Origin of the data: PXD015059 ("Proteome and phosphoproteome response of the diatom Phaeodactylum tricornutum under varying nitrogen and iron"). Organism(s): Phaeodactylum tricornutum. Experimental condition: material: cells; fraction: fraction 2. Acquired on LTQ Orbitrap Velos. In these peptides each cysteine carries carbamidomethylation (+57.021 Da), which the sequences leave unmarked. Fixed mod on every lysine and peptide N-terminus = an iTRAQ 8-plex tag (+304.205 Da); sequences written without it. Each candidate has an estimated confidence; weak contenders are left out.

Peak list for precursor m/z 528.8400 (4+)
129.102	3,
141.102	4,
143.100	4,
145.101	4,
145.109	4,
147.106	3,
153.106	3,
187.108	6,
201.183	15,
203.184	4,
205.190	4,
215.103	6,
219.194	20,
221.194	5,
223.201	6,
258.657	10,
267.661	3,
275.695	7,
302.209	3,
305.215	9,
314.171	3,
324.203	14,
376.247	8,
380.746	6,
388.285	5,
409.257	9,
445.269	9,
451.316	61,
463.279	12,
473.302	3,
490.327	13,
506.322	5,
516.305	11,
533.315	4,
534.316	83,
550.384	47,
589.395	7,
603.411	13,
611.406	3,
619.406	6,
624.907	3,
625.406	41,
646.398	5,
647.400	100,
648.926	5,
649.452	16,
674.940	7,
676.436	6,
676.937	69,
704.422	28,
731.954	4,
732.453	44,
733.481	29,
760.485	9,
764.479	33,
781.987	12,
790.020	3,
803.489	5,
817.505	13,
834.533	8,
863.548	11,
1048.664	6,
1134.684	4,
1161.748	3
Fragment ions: 451.316 (y1); 550.384 (y2); 275.695 (y2^2); 649.452 (y3); 764.479 (y4); 863.548 (y5); 676.937 (y7^2); 733.481 (y8^2); 790.020 (y9^2); 376.247 (b1); 463.279 (b2); 534.316 (b3); 647.400 (b4); 760.485 (b5); 817.505 (b6); 625.406 (b7^2); 674.940 (b8^2); 732.453 (b9^2); 781.987 (b10^2); 445.269 (b2-H2O); 516.305 (b3-H2O); 506.322 (a3); 619.406 (a4); 187.108 (internal VD-CO); 215.103 (internal VD); 314.171 (internal VDV); 490.327 (internal GK); 589.395 (internal GKV); 603.411 (internal LGK); 704.422 (internal GKVD); 305.215 (cleaved tag)
Leading candidate: ASALLGKVDVVK, firm
Mods: only the fixed ones; Calculated mass: 2111.3446 Da; Explained intensity: 79%; Precursor neutral mass: 2111.331 Da